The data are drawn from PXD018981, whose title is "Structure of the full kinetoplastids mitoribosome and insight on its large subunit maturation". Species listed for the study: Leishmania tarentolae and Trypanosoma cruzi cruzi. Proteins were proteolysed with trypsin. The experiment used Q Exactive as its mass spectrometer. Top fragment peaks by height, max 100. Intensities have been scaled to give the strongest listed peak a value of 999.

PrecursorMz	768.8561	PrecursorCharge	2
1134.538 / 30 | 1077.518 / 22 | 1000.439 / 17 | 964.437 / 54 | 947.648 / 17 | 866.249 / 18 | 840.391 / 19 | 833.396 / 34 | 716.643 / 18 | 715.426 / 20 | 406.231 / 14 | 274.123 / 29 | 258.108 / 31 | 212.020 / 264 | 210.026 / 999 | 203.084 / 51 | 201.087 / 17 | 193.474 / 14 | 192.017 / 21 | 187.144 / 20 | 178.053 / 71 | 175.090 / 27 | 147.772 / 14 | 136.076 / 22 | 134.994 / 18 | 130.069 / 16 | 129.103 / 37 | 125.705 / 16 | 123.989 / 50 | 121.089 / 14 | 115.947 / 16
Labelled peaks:
833.396: y7+
964.437: y8+
1077.518: y9+
1134.538: y10+
203.084: b2+
274.123: b3+
129.103: y1-H2O+
175.090: a2+
Proposed sequence: MAAEGIMSEDQLNK
Confidence in the match: 0.90
Modifications: none; Calculated mass: 1535.6960 Da; Share of listed intensity explained: 14%; Backbone bonds with an ion: 6 of 13; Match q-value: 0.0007; Organism: Leishmania tarentolae; Neutral mass: 1535.698 Da; Order not shown by the fragments: M1-A2, S8-K14